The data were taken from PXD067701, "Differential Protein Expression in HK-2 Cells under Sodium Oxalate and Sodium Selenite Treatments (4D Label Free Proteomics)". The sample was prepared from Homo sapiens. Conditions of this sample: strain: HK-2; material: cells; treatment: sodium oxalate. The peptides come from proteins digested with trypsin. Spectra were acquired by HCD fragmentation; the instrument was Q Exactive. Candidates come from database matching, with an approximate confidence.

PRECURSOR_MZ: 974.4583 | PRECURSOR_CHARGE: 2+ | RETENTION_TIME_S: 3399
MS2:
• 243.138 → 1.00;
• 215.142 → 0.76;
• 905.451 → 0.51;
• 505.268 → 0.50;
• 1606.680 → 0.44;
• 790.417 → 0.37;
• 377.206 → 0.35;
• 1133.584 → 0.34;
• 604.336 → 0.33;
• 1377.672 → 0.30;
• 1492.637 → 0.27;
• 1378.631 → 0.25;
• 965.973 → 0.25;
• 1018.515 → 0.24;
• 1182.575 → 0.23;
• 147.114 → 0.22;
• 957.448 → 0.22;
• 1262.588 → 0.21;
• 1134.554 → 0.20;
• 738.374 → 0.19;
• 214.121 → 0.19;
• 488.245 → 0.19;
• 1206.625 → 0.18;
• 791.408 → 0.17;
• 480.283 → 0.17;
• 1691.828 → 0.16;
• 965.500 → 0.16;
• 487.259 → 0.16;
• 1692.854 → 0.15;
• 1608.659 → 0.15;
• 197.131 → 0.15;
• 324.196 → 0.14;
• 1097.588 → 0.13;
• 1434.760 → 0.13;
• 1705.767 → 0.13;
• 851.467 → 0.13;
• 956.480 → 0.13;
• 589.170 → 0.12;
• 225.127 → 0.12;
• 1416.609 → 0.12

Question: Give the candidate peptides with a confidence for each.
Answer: ELVNDDEDIDWVQTEK (0.99)

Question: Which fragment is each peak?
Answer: 147.11 = y1, 377.21 = y3, 505.27 = y4, 604.34 = y5, 790.42 = y6, 905.45 = y7, 1018.52 = y8, 1262.59 = y10, 1492.64 = y12, 1606.68 = y13, 1705.77 = y14, 243.14 = b2, 487.26 = y4-H2O, 488.25 = y4-NH3, 225.13 = b2-H2O, 324.20 = b3-H2O, 215.14 = a2, 214.12 = int. VN